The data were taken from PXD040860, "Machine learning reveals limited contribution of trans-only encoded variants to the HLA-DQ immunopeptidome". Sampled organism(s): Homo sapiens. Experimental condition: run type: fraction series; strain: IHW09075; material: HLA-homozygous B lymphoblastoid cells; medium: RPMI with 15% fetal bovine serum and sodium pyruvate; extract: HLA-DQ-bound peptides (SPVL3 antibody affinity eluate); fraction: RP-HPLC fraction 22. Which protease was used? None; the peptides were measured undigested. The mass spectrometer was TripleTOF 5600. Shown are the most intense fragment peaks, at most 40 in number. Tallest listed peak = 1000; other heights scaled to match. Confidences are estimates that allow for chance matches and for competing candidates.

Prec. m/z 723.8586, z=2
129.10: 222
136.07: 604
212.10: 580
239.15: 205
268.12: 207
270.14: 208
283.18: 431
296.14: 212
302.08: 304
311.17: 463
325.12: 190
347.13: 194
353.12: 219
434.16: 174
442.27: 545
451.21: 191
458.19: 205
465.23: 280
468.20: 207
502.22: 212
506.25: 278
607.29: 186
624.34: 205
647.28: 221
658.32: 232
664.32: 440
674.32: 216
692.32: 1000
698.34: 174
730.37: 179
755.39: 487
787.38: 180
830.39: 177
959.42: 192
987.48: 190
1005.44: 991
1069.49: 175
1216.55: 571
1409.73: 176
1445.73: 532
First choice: WPDHGVPSEPGGVL (0.90)
Mods: none
Precursor error: +6.0 ppm
Explained intensity: 45%
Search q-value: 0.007
Measured neutral mass: 1445.703 Da
Ions assigned:
442.27 → y5
658.32 → y7 +SE
755.39 → y8 +P
692.32 → b6
1005.44 → b9 +PSE
1216.55 → b12 +PGG
674.32 → b6-H2O
664.32 → a6
212.10 → int(PGG)
311.17 → int(PGGV)
468.20 → int(PSEPG)